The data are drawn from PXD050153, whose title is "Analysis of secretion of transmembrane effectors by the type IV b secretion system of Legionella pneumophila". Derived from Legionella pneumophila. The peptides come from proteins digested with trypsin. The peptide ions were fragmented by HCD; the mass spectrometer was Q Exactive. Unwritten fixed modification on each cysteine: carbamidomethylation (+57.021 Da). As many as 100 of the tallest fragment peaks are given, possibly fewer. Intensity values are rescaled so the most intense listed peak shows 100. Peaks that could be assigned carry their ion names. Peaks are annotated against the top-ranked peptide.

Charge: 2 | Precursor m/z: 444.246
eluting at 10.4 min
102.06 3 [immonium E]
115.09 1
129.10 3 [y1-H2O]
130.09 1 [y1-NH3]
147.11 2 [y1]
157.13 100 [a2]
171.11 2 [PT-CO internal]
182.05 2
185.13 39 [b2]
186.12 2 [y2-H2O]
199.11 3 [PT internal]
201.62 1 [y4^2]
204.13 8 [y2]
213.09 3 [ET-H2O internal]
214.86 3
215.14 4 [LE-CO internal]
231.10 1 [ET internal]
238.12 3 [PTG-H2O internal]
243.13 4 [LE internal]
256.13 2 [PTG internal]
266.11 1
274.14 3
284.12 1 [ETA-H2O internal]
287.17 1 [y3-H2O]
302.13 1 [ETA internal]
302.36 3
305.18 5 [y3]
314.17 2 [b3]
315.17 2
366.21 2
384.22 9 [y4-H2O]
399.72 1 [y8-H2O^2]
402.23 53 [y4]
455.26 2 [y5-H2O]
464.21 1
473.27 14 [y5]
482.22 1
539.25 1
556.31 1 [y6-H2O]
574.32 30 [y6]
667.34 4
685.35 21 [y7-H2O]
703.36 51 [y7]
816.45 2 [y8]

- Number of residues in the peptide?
  It contains 9 residues.

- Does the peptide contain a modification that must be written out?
  None to report.

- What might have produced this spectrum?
  ALETAPTGK
Match probability: 0.99